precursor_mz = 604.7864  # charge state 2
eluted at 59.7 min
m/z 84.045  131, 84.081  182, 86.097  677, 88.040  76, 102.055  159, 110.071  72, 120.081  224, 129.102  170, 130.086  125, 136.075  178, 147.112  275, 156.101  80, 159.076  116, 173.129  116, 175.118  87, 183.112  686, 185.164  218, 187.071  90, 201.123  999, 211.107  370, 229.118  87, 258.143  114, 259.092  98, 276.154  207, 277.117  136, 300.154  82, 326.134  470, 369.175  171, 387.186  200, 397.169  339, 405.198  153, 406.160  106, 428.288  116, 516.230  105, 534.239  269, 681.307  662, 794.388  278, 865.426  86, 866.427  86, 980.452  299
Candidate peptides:
1. EVDALFEEEK 0.99
PTMs: none; Calculated monoisotopic mass: 1207.5608 Da; Precursor mass error: -2.2 ppm; Bond coverage: 8 of 9; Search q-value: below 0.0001; Observed mass: 1207.558 Da; Order not fixed by the main ion series: E1-V2
Assignments: 201.12: a2 | 86.10: Imm-L/I | 681.31: y5 | 326.13: b3-H2O | 211.11: b2-H2O | 397.17: b4-H2O | 980.45: y8 | 794.39: y6 | 147.11: y1 | 534.24: y4 | 120.08: Imm-F | 276.15: y2 | 387.19: y3-H2O | 84.08: Imm-K-NH3 | 129.10: y1-H2O | 102.06: a1 | 405.20: y3 | 277.12: int. FE | 84.05: Imm-E-H2O | 130.09: y1-NH3 | 159.08: int. DA-CO | 258.14: y2-H2O | 406.16: int. FEE | 516.23: y4-H2O | 259.09: int. EE | 187.07: int. DA | 229.12: b2 | 866.43: y7 iso1 | 865.43: y7 | 300.15: int. DAL | 88.04: Imm-D

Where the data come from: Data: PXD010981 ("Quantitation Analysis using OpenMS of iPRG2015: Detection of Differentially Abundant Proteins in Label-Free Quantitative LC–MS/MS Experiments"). Organism: Saccharomyces cerevisiae. Proteolysis was carried out with trypsin. Tandem mass spectra were obtained on Q Exactive by means of HCD fragmentation.